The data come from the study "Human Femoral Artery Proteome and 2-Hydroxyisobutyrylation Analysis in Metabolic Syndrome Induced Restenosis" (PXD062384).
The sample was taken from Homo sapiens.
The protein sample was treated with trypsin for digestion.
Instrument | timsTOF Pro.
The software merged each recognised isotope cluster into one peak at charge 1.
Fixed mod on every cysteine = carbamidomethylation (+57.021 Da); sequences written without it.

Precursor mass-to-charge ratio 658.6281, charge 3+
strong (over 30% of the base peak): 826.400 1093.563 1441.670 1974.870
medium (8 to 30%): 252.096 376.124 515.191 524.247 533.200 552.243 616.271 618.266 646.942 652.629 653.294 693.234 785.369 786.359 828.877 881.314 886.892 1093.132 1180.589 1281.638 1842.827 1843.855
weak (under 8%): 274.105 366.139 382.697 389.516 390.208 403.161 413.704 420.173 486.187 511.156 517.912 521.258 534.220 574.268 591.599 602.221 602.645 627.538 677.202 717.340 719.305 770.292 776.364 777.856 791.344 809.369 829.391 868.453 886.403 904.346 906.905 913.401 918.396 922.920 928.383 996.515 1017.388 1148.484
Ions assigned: {"390.21": "y3", "521.26": "y4", "826.40": "y7", "413.70": "y7(2+)", "996.52": "y9", "1093.56": "y10", "1180.59": "y11", "1281.64": "y12", "1441.67": "y13", "785.37": "y14(2+)", "828.88": "y15(2+)", "886.40": "y16(2+)", "1842.83": "y17", "533.20": "b5", "693.23": "b6", "881.31": "b8", "1148.48": "b11", "809.37": "y7-NH3", "776.36": "y14-H2O(2+)", "913.40": "y17-NH3(2+)", "515.19": "b5-H2O", "1017.39": "b10-H2O", "652.63": "p-H2O(3+)", "274.11": "int. ADS"}
Candidates: {"MADSQCTSPGIPAHMQSR": 0.99}
Modified residues: only the fixed ones | Monoisotopic mass: 1972.8554 Da | Error: +3.6 ppm | Cleavages seen: 12 of 17 | Species: Homo sapiens | Precursor neutral mass: 1972.862 Da | Cleavage: one end was not made by the enzyme